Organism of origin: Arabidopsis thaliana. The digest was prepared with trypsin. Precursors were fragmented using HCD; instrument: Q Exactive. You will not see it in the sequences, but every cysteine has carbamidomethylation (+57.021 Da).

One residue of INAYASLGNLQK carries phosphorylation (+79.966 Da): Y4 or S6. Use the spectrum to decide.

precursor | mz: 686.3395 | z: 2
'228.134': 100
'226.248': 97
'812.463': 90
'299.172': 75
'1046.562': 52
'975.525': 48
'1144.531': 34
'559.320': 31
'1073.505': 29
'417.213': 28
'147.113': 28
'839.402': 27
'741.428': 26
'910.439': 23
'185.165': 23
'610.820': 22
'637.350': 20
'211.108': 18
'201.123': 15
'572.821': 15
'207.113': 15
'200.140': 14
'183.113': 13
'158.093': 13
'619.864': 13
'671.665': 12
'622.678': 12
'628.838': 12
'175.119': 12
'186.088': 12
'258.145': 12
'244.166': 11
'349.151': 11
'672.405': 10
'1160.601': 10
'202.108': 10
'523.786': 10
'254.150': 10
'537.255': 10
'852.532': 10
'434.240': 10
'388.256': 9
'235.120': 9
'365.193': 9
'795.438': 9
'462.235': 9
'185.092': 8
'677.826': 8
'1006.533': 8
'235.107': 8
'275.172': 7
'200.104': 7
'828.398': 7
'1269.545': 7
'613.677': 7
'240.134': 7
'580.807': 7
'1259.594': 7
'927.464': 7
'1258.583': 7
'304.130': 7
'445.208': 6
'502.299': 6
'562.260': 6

Looking at b4 at 462.235, y7 at 839.402 and y8 at 910.439, the match is with S6, not with Y4. S6 carries the modification: INAYAS(+79.97)LGNLQK.

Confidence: 0.99
Peak assignments:
- y1, 147.113
- int. NA-CO, 158.093
- int. NA, 186.088
- a2, 200.140
- int. AY-CO, 207.113
- b2-NH3, 211.108
- b2, 228.134
- int. AY, 235.107
- y2-NH3, 258.145
- y2, 275.172
- b3, 299.172
- int. NAY, 349.151
- y3, 388.256
- a4, 434.240
- b4-NH3, 445.208
- b4, 462.235
- y4, 502.299
- y10-H3PO4^2, 523.786
- y9^2, 537.255
- y5, 559.320
- y11-H3PO4^2, 580.807
- parent-H3PO4^2, 637.350
- y6, 672.405
- parent-NH3^2, 677.826
- y7-H3PO4, 741.428
- y8-H3PO4, 812.463
- y7, 839.402
- y8, 910.439
- y9-H3PO4, 975.525
- y10-H3PO4, 1046.562
- y9, 1073.505
- y10, 1144.531
- y11-H3PO4, 1160.601
- y11, 1258.583
- y11 13C, 1259.594